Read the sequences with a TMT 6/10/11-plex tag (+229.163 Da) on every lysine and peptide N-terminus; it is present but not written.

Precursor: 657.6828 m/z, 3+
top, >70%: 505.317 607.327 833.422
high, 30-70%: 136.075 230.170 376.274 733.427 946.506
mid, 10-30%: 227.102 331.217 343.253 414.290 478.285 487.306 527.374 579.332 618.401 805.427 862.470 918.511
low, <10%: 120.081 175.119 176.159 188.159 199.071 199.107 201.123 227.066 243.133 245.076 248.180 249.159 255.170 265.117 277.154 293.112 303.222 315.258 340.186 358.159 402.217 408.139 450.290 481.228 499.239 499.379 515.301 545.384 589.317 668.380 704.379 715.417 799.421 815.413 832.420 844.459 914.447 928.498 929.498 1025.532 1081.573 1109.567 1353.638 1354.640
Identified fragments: 376.27 -> y(1) +K; 505.32 -> y(2) +E; 618.40 -> y(3) +L; 733.43 -> y(4) +D; 862.47 -> y(5) +E; 1025.53 -> y(6) +Y; 331.22 -> b(1) +T; 478.29 -> b(2) +F; 607.33 -> b(3) +E; 704.38 -> b(4) +P; 833.42 -> b(5) +E; 946.51 -> b(6) +L; 1109.57 -> b(7) +Y; 1353.64 -> b(9) +ED; 487.31 -> y(2)-H2O; 715.42 -> y(4)-H2O; 844.46 -> y(5)-H2O; 589.32 -> b(3)-H2O; 815.41 -> b(5)-H2O; 928.50 -> b(6)-H2O; 303.22 -> a(1); 450.29 -> a(2); 579.33 -> a(3); 805.43 -> a(5); 918.51 -> a(6); 1081.57 -> a(7); 199.11 -> internal-EP-CO; 227.07 -> internal-ED-H2O; 227.10 -> internal-EP; 243.13 -> internal-EL; 245.08 -> internal-ED; 249.16 -> internal-LY-CO; 265.12 -> internal-YE-CO; 277.15 -> internal-LY; 293.11 -> internal-YE; 340.19 -> internal-PEL; 358.16 -> internal-EDL; 408.14 -> internal-YED; 120.08 -> F immonium; 136.08 -> Y immonium; 230.17 -> tag ion; 929.50 -> b(6)-H2O 13C; 1354.64 -> b(9) 13C
Peptide: TFEPELYEDLEK
Probability: 99%
Runners-up: none
Modified residues: only the fixed ones
Chemical formula: C85[13C]8H141N15[15N]2O29
Mass error: -1.2 ppm
Share of listed intensity explained: 87%
Protein: Sideroflexin-2 (Sfxn2, Q9VVW3)
Residues: 300-311
Organism: Drosophila melanogaster
Observed mass: 1970.027 Da
Residues the ladder does not order: none

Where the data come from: Sample: Drosophila melanogaster. Experimental condition: run type: fraction series; strain: w1118; material: thorax (skeletal muscle), male; mixed conditions: age 1 week and 8 weeks; fraction: 5. Cleavage enzyme: trypsin. Spectra were recorded on Orbitrap Fusion using HCD fragmentation.